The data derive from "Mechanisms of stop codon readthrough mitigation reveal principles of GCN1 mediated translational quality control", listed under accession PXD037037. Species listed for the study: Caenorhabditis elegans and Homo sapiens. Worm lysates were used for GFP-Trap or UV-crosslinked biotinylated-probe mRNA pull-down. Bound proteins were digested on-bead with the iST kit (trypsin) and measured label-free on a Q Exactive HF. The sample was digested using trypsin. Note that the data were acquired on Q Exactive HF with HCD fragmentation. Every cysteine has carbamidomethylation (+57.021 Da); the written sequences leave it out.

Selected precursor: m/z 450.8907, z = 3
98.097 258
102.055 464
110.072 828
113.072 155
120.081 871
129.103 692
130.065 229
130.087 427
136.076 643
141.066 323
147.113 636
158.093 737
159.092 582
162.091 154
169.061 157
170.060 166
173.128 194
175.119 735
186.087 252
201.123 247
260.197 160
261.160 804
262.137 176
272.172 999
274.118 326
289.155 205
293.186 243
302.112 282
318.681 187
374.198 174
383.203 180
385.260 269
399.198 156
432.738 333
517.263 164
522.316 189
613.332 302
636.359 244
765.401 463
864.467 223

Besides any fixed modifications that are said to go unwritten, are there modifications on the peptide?
No, none.

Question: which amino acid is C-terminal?
Arginine, R.

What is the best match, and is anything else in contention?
{"NADWVENHIPR": "near certain, 99%"}

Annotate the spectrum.
102.055: immonium E | 110.072: immonium H | 158.093: a2 | 159.092: immonium W | 169.061: b2-NH3 | 175.119: y1 | 186.087: b2 | 272.172: y2 | 274.118: DW-CO internal | 302.112: DW internal | 318.681: y5^2+ | 374.198: y6-H2O^2+ | 383.203: y6^2+ | 385.260: y3 | 432.738: y7^2+ | 517.263: y8-NH3^2+ | 522.316: y4 | 636.359: y5 | 765.401: y6 | 864.467: y7